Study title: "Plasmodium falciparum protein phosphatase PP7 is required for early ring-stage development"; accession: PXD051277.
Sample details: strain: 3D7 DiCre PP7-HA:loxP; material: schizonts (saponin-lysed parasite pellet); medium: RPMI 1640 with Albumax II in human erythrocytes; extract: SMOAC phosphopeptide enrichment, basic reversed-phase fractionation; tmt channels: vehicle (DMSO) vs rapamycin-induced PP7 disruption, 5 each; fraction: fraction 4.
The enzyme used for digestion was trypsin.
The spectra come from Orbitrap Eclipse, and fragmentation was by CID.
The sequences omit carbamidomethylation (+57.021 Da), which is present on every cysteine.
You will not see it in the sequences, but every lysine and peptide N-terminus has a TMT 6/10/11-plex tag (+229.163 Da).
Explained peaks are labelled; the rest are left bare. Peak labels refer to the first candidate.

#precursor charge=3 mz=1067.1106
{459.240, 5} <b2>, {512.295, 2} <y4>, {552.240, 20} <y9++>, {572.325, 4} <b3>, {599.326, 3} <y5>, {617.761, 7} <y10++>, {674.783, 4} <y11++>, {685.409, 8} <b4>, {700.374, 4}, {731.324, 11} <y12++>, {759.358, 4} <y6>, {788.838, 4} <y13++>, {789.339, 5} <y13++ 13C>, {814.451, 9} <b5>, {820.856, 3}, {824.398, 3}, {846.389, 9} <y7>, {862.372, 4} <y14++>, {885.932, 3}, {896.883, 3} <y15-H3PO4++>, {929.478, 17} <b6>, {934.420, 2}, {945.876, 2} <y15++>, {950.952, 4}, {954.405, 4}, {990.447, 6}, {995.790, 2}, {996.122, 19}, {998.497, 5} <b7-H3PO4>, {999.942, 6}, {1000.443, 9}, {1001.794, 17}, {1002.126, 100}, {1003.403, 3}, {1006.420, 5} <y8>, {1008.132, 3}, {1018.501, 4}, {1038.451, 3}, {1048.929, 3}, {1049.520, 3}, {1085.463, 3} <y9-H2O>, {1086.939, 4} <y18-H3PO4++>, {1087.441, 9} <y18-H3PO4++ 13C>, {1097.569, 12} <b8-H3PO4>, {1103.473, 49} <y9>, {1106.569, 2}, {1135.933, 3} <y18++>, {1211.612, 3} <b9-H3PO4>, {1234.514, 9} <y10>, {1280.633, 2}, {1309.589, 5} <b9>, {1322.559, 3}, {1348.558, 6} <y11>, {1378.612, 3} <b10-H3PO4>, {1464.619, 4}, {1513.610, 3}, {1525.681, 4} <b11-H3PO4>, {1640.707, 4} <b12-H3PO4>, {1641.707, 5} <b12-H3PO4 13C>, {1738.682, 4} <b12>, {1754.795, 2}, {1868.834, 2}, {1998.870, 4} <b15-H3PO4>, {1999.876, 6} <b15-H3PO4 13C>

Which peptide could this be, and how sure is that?
NDLLEDS(+79.97)VNS(+79.97)FDLNMPCSCSSHLR
Match probability: 99%

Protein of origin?
AP2 domain transcription factor AP2-EXP (PF3D7_1466400, Q8IKH2), residues 562 to 585.

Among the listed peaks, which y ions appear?
y4, y5, y6, y7, y8, y9, y10, y11, y12, y13, y14, y15 and y18.